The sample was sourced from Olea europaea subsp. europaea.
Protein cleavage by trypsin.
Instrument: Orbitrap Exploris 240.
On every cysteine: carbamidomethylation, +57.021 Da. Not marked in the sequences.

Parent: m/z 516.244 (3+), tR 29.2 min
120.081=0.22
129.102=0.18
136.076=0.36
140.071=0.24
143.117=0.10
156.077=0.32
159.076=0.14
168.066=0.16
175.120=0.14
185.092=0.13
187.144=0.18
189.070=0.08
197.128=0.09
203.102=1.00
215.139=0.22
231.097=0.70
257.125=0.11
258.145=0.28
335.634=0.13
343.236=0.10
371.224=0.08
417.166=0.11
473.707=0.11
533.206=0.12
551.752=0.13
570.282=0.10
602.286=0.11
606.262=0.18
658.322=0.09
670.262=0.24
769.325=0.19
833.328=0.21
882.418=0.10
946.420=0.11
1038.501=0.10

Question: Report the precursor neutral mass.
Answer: 1545.710 Da = 3 × (m/z − 1.00728).

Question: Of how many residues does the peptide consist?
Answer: It has 13 residues.

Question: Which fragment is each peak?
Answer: 156.077 [y1] | 257.125 [y2] | 533.206 [y4] | 670.262 [y5] | 335.634 [y5^2] | 833.328 [y6] | 417.166 [y6^2] | 946.420 [y7] | 473.707 [y7^2] | 551.752 [y9^2] | 602.286 [y10^2] | 231.097 [b2] | 606.262 [y5-CH4SO] | 769.325 [y6-CH4SO] | 1038.501 [y9-CH4SO] | 203.102 [a2] | 159.076 [int(TG)] | 187.144 [int(IT-CO)] | 197.128 [int(IT-H2O)] | 215.139 [int(IT)] | 258.145 [int(TGV)] | 136.076 [imm. Y]

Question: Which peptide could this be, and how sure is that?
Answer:
* TEITGVLYHEM(+15.99)TH: almost certain

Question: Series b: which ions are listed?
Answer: b2.